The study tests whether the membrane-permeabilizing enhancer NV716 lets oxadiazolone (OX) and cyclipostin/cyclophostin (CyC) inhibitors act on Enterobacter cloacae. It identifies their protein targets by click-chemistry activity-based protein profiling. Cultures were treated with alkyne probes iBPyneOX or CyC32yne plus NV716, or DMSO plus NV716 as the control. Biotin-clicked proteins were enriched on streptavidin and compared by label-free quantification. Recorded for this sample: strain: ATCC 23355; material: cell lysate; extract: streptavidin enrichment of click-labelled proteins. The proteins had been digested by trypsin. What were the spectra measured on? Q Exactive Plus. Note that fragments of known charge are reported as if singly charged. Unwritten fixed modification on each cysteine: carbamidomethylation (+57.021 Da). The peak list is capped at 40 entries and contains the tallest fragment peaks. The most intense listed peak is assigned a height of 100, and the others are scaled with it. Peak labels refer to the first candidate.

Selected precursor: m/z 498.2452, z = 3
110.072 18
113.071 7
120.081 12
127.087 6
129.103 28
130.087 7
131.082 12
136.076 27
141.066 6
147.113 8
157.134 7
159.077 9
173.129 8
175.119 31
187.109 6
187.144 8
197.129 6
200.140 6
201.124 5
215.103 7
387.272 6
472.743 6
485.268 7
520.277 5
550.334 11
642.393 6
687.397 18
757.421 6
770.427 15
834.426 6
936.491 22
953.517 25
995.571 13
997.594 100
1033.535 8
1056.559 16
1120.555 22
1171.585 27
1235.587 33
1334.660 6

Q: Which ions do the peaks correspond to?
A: y1 = 175.119; y3 = 387.272; y4 = 550.334; y5 = 687.397; y6 = 834.426; y8 = 1033.535; y9 = 1120.555; y10 = 1235.587; y11 = 1334.660; b2 = 159.077; y9-CH4SO = 1056.559; y10-CH4SO = 1171.585; b2-H2O = 141.066; a2 = 131.082; immonium H = 110.072; immonium Y = 136.076

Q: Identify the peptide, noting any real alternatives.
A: GTVDSAQM[Oxidation]HYIVR
Estimated confidence: firm

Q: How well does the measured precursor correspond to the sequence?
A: The calculated m/z comes out at 498.2453, for an error of -0.2 ppm.

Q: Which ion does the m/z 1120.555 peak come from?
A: You are looking at y9 at m/z 1120.555, which corresponds to the last 9 residues (SAQMHYIVR), charge 1+.

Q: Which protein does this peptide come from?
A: Peptidase T (pepT, A0A3R8ZZW4), residues 268 to 280; the same sequence is also encoded elsewhere (other genes: 1).